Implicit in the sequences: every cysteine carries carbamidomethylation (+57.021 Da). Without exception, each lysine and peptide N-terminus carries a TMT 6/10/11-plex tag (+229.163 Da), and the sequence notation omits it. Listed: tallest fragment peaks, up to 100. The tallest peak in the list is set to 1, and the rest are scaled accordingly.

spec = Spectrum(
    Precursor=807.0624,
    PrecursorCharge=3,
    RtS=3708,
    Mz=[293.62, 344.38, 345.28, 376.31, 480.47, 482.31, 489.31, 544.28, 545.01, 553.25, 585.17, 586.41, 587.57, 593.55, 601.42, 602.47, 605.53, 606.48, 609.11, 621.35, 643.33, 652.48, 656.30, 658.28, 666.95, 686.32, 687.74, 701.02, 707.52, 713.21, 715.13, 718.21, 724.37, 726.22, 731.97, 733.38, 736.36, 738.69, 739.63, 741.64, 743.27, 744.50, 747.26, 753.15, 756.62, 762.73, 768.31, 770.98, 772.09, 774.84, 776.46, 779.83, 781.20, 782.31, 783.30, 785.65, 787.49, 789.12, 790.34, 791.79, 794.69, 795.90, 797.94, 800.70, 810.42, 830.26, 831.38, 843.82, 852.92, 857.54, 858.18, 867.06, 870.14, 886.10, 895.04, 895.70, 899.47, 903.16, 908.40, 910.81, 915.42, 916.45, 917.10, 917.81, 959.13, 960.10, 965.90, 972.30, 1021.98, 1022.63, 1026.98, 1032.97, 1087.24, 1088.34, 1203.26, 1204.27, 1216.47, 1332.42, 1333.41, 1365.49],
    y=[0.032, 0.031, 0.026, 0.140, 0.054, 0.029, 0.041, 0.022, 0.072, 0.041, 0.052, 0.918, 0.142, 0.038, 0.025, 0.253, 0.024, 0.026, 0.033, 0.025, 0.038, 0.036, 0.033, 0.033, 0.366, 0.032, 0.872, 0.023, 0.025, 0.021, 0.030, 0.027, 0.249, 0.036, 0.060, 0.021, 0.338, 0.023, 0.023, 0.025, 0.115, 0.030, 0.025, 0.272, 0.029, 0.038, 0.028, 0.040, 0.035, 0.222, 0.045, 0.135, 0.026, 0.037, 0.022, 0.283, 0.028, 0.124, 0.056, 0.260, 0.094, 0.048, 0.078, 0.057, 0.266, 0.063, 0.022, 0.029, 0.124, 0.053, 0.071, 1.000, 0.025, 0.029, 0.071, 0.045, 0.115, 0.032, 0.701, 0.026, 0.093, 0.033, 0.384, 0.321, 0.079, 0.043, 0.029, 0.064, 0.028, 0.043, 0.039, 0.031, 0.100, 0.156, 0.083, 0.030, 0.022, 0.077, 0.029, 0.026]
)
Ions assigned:
376.31  y1+
482.31  b2+
489.31  y2+
544.28  y8++
553.25  b3+
586.41  y3+
587.57  y3+ iso1
602.47  b8++
666.95  b9++
687.74  y4+
724.37  b10++
753.15  b11++
810.42  b12++
830.26  b5+
831.38  b5+ iso1
867.06  b13++
908.40  b14-H2O++
915.42  y6+
916.45  y6+ iso1
917.10  b14++
1088.34  b7+
1203.26  b8+
1204.27  b8+ iso1
1216.47  y9+
1332.42  b9+
1333.41  b9+ iso1
Plausible peptides: {"DHANYEEDEN[Deamidated]GDITPIK": "98%"}
Modified residues: deamidation on N10; Chemical formula: C98[13C]8H161N23[15N]2O39; Calculated monoisotopic mass: 2418.1593 Da; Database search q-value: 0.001; From protein: M-phase phosphoprotein 6 (MPHOSPH6, Q99547); Residues: 134-150

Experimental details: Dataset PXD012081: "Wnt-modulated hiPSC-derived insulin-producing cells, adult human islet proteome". Sample species: Homo sapiens. The sample: run type: fraction series; material: hiPSC-derived pancreatic endocrine cells and adult pancreatic islets (mixed in TMT pool); extract: basic pH reversed-phase peptide fraction. The protein sample was treated with trypsin for digestion. Acquisition details: instrument Orbitrap Fusion, fragmentation CID. Fragment masses are of low resolution, good to about 0.5 m/z.